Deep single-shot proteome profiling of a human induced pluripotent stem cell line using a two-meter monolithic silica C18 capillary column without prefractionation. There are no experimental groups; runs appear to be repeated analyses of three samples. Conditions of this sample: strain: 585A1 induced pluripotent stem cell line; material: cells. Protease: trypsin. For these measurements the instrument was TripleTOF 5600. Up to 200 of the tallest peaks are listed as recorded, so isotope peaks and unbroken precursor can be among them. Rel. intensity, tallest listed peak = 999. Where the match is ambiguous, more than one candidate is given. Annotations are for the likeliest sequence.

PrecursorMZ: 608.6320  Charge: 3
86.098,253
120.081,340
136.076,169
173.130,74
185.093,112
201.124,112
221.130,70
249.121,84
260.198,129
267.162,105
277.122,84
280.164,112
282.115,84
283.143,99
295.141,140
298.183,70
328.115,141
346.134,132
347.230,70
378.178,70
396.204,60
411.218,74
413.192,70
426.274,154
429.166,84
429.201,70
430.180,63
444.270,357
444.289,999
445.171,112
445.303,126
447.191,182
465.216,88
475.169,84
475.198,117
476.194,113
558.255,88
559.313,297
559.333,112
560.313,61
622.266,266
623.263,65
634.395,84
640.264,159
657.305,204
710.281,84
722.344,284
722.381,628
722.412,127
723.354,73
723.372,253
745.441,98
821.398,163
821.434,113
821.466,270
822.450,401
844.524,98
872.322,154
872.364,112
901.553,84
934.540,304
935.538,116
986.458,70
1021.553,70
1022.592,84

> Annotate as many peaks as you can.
{"444.289": "y_4+", "722.381": "y_6+", "120.081": "immonium F", "934.540": "y_8+", "559.313": "y_5+", "86.098": "immonium L/I", "136.076": "immonium Y", "640.264": "b_5+", "426.274": "y_4-H2O+", "328.115": "b_3-H2O+", "260.198": "y_2+", "935.538": "y_8+ M+1", "821.434": "y_7+", "280.164": "y_5++", "872.364": "b_7-H2O+", "411.218": "y_7++", "347.230": "y_3+", "1021.553": "y_9+", "560.313": "y_5+ M+1"}

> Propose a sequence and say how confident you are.
EDTFFYSLVYDPSLK (prob. 99%)